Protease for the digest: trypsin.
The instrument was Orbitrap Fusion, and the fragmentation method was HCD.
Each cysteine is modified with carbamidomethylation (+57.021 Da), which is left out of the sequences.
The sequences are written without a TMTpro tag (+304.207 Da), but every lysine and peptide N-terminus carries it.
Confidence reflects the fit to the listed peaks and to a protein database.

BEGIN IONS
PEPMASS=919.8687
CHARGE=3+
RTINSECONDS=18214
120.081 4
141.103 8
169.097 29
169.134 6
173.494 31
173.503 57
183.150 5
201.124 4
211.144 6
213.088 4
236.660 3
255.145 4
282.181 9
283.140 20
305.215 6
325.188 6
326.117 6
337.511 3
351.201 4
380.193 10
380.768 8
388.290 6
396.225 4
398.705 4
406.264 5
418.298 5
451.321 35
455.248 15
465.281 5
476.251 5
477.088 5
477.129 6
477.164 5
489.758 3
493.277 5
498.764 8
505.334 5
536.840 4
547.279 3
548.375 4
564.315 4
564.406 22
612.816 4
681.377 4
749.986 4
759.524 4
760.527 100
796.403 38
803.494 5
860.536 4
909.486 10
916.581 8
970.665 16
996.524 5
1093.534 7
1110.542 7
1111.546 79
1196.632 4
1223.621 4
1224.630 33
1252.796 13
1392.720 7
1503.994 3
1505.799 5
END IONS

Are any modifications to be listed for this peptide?
Nope.

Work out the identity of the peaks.
- int(PA-CO), 141.103
- int(PA), 169.097
- int(IP-CO), 183.150
- int(LS), 201.124
- int(IP), 211.144
- int(IPA), 282.181
- int(PAN), 283.140
- tag ion, 305.215
- int(NPI), 325.188
- int(PANP), 380.193
- y4 2+, 380.768
- int(LPAN), 396.225
- b1, 406.264
- y1, 451.321
- int(PANPI), 493.277
- int(PALPAN), 564.315
- y2, 564.406
- b4, 681.377
- y4, 760.527
- b5, 796.403
- b6, 909.486
- y6, 970.665
- b7, 996.524
- b8-H2O, 1093.534
- b8, 1111.546
- a9, 1196.632
- b9, 1224.630
- y9, 1252.796
- b11, 1392.720
- b12, 1505.799

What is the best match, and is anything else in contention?
TSSTDLSDIPALPANPIPVIK
Confidence in the match: 0.99

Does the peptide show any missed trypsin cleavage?
No missed cleavages.

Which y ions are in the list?
y1, y2, y4, y6 and y9.